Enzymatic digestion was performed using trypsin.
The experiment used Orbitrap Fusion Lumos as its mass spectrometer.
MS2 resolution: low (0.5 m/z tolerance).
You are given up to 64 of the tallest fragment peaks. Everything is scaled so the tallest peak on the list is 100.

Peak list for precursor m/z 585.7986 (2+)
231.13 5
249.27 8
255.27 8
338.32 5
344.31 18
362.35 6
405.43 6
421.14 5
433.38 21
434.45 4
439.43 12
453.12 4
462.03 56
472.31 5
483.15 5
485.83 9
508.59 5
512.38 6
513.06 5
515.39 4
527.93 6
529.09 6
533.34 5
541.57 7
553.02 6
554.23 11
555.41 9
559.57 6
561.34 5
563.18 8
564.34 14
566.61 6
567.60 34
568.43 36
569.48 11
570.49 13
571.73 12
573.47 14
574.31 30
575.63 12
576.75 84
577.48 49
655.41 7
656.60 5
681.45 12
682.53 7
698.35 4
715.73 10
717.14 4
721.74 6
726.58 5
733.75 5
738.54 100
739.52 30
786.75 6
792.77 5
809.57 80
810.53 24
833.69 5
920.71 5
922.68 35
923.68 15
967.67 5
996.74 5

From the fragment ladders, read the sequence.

Since the precursor at m/z 585.7986 has charge 2+, its neutral mass is 1169.583 Da.

y-ion ladder, read starting at the C-terminus, from H2O plus a proton (19.018):
y2 338.32: +319.30 = tentatively R + Y, order unknown
y3 439.43: +101.11 = T
y4 567.60: +128.17 = K/Q
y5 681.45: +113.85 = N
y6 738.54: +57.09 = G
y7 809.57: +71.03 = A
y8 922.68: +113.11 = L/I
Spacing between the final y ion and MH+: 247.91 = tentatively F + T, or M(+15.99) + T, order unknown

b series, read from the N-terminus, beginning at a proton (1.007):
b2 249.27: +248.26 = tentatively F + T, or M(+15.99) + T, order unknown
b3 362.35: +113.08 = L/I
b4 433.38: +71.03 = A
b 833.69: +400.31 = a stretch that the mass alone does not identify
b 996.74: +163.05 = Y
MH+ - H2O - last b ion: 155.84 = R

That gives {248.26}LAGN(K/Q)TYR; these steps do not settle the rest. Each L may be isoleucine.

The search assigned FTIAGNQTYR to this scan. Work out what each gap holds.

FT accounts for the 248.26 gap (calc. 248.116).
The peptide's calculated mass is 1169.583 Da.

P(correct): 99%
Fragment matches: 249.27 is b2, 338.32 is y2, 344.31 is b3-H2O, 362.35 is b3, 433.38 is b4, 434.45 is b4 iso1, 439.43 is y3, 462.03 is y8²⁺, 567.60 is y4, 576.75 is p-H2O²⁺, 681.45 is y5, 682.53 is y5 iso1, 738.54 is y6, 739.52 is y6 iso1, 809.57 is y7, 810.53 is y7 iso1, 833.69 is b8, 922.68 is y8, 923.68 is y8 iso1, 996.74 is b9